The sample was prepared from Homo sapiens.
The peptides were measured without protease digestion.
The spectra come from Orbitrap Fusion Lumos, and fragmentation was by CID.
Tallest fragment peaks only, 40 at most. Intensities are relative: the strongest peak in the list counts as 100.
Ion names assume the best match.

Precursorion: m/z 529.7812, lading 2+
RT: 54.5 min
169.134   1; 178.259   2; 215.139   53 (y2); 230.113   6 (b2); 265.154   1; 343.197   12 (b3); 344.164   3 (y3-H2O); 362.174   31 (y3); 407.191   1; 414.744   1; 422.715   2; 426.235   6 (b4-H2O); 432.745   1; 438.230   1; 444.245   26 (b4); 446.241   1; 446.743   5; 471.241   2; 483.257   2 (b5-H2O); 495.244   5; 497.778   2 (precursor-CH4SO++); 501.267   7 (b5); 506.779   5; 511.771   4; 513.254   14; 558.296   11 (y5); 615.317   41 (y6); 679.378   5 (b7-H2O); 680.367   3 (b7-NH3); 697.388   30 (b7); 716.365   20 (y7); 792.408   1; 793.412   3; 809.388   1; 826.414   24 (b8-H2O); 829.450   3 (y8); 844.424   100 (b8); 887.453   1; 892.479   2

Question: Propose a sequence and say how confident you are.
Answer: TQLTGPVM[+15.9949]PV
Probability correct: 99%
Other possibilities: none in contention

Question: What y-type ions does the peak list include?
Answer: y2, y3, y5, y6, y7 and y8.

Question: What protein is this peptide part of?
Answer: Large ribosomal subunit protein eL13 (RPL13, P26373), residues 148 to 157.

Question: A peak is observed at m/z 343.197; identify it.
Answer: The ion b3 accounts for m/z 343.197: the first 3 residues (TQL), charge 1+.

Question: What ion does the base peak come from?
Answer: That peak, m/z 844.424, is b8: the first 8 residues (TQLTGPVM), charge 1+.